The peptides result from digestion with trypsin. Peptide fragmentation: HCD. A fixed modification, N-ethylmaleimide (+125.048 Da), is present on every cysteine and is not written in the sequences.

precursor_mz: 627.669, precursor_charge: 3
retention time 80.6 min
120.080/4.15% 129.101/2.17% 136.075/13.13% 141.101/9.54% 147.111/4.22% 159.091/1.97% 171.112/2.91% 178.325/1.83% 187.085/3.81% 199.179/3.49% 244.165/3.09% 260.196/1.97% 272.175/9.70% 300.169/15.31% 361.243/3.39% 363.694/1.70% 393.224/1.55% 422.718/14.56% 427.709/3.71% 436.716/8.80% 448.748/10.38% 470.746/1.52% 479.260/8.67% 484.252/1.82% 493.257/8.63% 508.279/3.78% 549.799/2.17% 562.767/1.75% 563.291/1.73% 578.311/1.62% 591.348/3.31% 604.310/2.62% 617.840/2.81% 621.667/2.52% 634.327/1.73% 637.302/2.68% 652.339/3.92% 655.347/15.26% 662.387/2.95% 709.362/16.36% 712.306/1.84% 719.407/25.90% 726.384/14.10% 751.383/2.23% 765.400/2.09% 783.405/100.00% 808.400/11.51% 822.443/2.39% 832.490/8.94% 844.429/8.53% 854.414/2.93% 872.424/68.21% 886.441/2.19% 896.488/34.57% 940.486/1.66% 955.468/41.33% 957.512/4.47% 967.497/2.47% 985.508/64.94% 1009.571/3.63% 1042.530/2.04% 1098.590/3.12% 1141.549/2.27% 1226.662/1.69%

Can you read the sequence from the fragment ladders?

For precursor m/z 627.669 and charge 3+: neutral mass 1879.985 Da.

y-ion ladder, read starting at the C-terminus, from H2O plus a proton (19.018):
y1 147.111: +128.093 = K
y2 260.196: +113.085 = L/I
y3 361.243: +101.047 = T
y4 508.279: +147.036 = M(+15.99)
y5 655.347: +147.068 = F
y6 726.384: +71.037 = A
y7 783.405: +57.021 = G
y8 896.488: +113.083 = L/I
y9 1009.571: +113.083 = L/I
Step from the last y ion to MH+: 871.42 = unidentified residues

The b-ion series, read from the N-terminus, with a start of 1.007 (one proton):
b 393.224: +392.217 = unidentified residues
b 652.339: +259.115 = tentatively M + Q, order unknown
b 709.362: +57.023 = G
b 872.424: +163.062 = Y
b 985.508: +113.084 = L/I
b 1098.590: +113.082 = L/I

Combined: [392.217][259.115]GYLLGAFM(ox)TLK. These steps give only the mass of each gap. Mass does not tell L from I, so L stands for either.

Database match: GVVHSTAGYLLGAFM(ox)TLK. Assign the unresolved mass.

GVVH accounts for the 392.217 gap (calc. 392.217).
STA accounts for the 259.115 gap (calc. 259.117).
Its calculated mass is 1879.987 Da, and the precursor gives 1879.985.

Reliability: near certain
Peaks accounted for:
- Imm-F, 120.080
- a2, 129.101
- Imm-Y, 136.075
- y1, 147.111
- internal LG, 171.112
- y2, 260.196
- y3, 361.243
- y6²⁺, 363.694
- b4, 393.224
- b9-H2O²⁺, 427.709
- b9²⁺, 436.716
- y8²⁺, 448.748
- b10-H2O²⁺, 484.252
- b10²⁺, 493.257
- y4, 508.279
- b11²⁺, 549.799
- b6-H2O, 563.291
- b12²⁺, 578.311
- y5-CH4SO, 591.348
- precursor-H2O³⁺, 621.667
- b7-H2O, 634.327
- b7, 652.339
- y5, 655.347
- y6-CH4SO, 662.387
- b8, 709.362
- y7-CH4SO, 719.407
- y6, 726.384
- y7-H2O, 765.400
- y7, 783.405
- y8-CH4SO, 832.490
- a9, 844.429
- b9-H2O, 854.414
- b9, 872.424
- y8, 896.488
- a10, 957.512
- b10-H2O, 967.497
- b10, 985.508
- y9, 1009.571
- b11, 1098.590